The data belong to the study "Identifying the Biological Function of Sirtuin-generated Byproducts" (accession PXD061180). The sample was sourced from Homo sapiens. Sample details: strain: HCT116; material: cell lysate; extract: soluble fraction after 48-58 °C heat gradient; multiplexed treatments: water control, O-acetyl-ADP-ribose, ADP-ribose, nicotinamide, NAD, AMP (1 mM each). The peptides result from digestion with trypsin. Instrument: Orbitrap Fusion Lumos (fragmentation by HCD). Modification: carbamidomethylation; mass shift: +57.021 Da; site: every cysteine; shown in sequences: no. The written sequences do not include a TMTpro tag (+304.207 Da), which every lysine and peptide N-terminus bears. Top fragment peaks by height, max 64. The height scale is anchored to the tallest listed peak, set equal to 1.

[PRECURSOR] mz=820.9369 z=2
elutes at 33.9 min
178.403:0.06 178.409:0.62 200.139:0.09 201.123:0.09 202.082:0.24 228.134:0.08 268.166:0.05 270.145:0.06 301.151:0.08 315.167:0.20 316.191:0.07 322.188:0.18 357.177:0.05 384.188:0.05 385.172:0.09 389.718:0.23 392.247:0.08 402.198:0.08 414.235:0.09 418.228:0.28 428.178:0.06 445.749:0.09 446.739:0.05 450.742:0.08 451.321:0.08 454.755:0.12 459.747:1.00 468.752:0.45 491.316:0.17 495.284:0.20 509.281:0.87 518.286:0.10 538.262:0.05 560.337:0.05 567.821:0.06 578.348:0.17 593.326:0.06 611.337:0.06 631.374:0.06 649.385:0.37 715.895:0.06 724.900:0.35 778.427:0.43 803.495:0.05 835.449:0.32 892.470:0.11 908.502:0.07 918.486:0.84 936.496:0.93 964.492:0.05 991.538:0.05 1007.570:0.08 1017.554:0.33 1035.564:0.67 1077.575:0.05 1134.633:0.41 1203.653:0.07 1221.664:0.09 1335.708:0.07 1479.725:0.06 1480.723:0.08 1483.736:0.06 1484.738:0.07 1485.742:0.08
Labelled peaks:
| m/z | ion |
|---|---|
| 392.25 | b1 +S |
| 491.32 | b2 +V |
| 578.35 | b3 +S |
| 649.39 | b4 +A |
| 778.43 | b5 +E |
| 835.45 | b6 +G |
| 936.50 | b7 +T |
| 1035.56 | b8 +V |
| 1134.63 | b9 +V |
| 1221.66 | b10 +S |
| 1335.71 | b11 +N |
| 402.20 | y4-18 |
| 560.34 | b3-18 |
| 631.37 | b4-18 |
| 918.49 | b7-18 |
| 1017.55 | b8-18 |
| 1203.65 | b10-18 |
| 908.50 | a7 |
| 1007.57 | a8 |
| 200.14 | int(NL-28) |
| 201.12 | int(TV) |
| 202.08 | int(SN) |
| 228.13 | int(NL) |
| 301.15 | int(VSN) |
| 315.17 | int(SNL) |
| 414.24 | int(VSNL) |
Candidate: SVSAEGTVVSNLSS
How sure: almost certain, 99%
Formula: C62[13C]7H118N16[15N]2O27; Precursor error: +0.2 ppm; Explained intensity: 50%; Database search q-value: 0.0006; Protein: Intraflagellar transport protein 25 homolog (IFT25, Q9Y547); Taxon: Homo sapiens; Order not fixed by the main ion series: L12-S14